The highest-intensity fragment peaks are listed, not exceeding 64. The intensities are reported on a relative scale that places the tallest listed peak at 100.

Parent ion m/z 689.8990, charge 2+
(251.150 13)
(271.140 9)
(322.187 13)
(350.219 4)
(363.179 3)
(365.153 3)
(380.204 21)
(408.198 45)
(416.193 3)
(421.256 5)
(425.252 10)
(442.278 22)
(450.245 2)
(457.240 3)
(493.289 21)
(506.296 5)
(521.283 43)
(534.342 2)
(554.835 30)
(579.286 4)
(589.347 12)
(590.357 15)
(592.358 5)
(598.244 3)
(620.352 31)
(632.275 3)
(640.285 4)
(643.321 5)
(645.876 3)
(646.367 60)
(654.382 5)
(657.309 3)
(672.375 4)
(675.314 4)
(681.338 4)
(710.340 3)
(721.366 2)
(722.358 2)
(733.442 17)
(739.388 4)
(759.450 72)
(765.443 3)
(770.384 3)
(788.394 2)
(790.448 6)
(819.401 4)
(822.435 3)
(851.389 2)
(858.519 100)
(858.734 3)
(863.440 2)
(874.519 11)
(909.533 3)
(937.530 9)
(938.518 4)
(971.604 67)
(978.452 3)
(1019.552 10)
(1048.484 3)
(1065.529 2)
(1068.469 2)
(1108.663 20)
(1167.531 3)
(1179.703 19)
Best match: AQAHLVLGFPGIR, 0.99
Modifications: none | Formula: C64H103N19O15 | Theoretical neutral mass: 1377.7881 Da | Bond coverage: 9 of 12 | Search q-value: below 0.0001 | From protein: Insulinase family protein (HNV28_14100, A0A7Y4IHK9) | Taxon: Myxococcus xanthus | Stretches of unproven order: P10-R13
Annotated peaks:
y4: 442.278
y5 +F: 589.347
y6 +G: 646.367
y7 +L: 759.450
y8 +V: 858.519
y9 +L: 971.604
y10 +H: 1108.663
y10^2: 554.835
y11 +A: 1179.703
y11^2: 590.357
y12^2 +Q: 654.382
b3 +AQA: 271.140
b4 +H: 408.198
b5 +L: 521.283
b6 +V: 620.352
b7 +L: 733.442
b9 +GF: 937.530
y4-NH3: 425.252
y12-NH3^2: 645.876
a4: 380.204
a5: 493.289
a6: 592.358
a9: 909.533
int. HL: 251.150
int. AHL: 322.187
int. HLV: 350.219
int. AHLV: 421.256
int. QAHL: 450.245

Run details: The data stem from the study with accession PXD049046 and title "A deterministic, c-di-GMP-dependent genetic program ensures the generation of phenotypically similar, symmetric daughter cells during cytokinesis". The sample comes from Myxococcus xanthus. Experimental condition: material: cells; treatment: biotin 100 µM and cephalexin 35 µg/ml; time: 4 h; medium: 1% CTT liquid medium; extract: streptavidin enrichment of biotinylated proteins, on-bead tryptic digest. Proteins were digested with trypsin. Fragmentation by HCD; spectra measured on Orbitrap Exploris 480.